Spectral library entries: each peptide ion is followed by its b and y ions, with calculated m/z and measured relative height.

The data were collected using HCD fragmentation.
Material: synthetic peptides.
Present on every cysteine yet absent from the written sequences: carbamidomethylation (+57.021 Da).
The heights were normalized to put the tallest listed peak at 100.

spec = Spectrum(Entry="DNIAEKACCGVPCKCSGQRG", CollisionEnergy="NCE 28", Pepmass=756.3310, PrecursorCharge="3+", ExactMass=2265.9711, msms=[(230.08, 50, "b2"), (343.16, 20, "b3"), (414.20, 8, "b4"), (476.71, 5, "y8²⁺"), (504.25, 5, "y5"), (525.23, 100, "y9²⁺"), (543.24, 6, "b5"), (560.23, 8, "b10²⁺"), (574.77, 3, "y10²⁺"), (603.28, 3, "y11²⁺"), (609.77, 3, "b11²⁺"), (664.28, 15, "y6"), (683.29, 5, "y12²⁺"), (742.37, 3, "b7"), (763.31, 11, "y13²⁺"), (792.38, 10, "y7"), (798.83, 28, "y14²⁺"), (862.88, 24, "y15²⁺"), (902.40, 3, "b8"), (927.40, 31, "y16²⁺"), (952.41, 5, "y8"), (962.92, 59, "y17²⁺"), (1019.46, 9, "y18²⁺"), (1049.46, 64, "y9"), (1119.46, 10, "b10"), (1218.52, 9, "b11")])

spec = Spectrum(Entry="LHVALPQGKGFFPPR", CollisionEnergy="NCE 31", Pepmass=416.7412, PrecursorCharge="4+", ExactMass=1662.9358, msms=[(175.12, 60, "y1"), (185.12, 13, "y3²⁺"), (251.15, 60, "b2"), (258.65, 1, "y4²⁺"), (272.17, 48, "y2"), (345.19, 1, "y9³⁺"), (350.22, 51, "b3"), (369.22, 100, "y3"), (377.54, 20, "y10³⁺"), (421.26, 71, "b4"), (424.74, 5, "y7²⁺"), (453.25, 8, "y8²⁺"), (501.30, 5, "b10²⁺"), (516.29, 20, "y4"), (517.28, 13, "y9²⁺"), (534.34, 48, "b5"), (565.81, 26, "y10²⁺"), (574.83, 4, "b11²⁺"), (663.36, 8, "y5"), (720.38, 33, "y6"), (759.45, 2, "b7"), (816.47, 2, "b8"), (848.48, 4, "y7"), (905.50, 15, "y8"), (1033.56, 3, "y9")])

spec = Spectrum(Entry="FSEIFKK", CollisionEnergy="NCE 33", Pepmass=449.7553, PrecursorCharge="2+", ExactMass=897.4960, msms=[(147.11, 20, "y1"), (235.11, 23, "b2"), (275.21, 46, "y2"), (364.15, 11, "b3"), (376.22, 9, "y6²⁺"), (422.28, 50, "y3"), (477.23, 10, "b4"), (535.36, 34, "y4"), (664.40, 44, "y5"), (751.43, 100, "y6")])

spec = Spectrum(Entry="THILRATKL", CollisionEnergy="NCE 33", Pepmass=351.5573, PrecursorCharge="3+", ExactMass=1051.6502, msms=[(132.10, 47, "y1"), (239.11, 95, "b2"), (260.20, 11, "y2"), (311.20, 6, "b5²⁺"), (346.71, 25, "b6²⁺"), (351.24, 9, "y6²⁺"), (352.20, 13, "b3"), (407.78, 14, "y7²⁺"), (461.29, 4, "b8²⁺"), (476.31, 10, "y8²⁺"), (588.38, 36, "y5"), (692.42, 9, "b6"), (701.47, 100, "y6"), (793.47, 5, "b7"), (814.55, 14, "y7")])

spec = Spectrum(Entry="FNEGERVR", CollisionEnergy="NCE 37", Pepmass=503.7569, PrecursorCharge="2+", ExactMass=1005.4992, msms=[(175.12, 92, "y1"), (262.12, 62, "b2"), (274.19, 25, "y2"), (280.17, 2, "y4²⁺"), (308.68, 100, "y5²⁺"), (373.20, 21, "y6²⁺"), (391.16, 8, "b3"), (430.22, 58, "y7²⁺"), (430.29, 15, "y3"), (559.33, 5, "y4"), (616.35, 25, "y5"), (733.33, 37, "b6"), (745.40, 21, "y6"), (832.39, 13, "b7"), (859.44, 19, "y7")])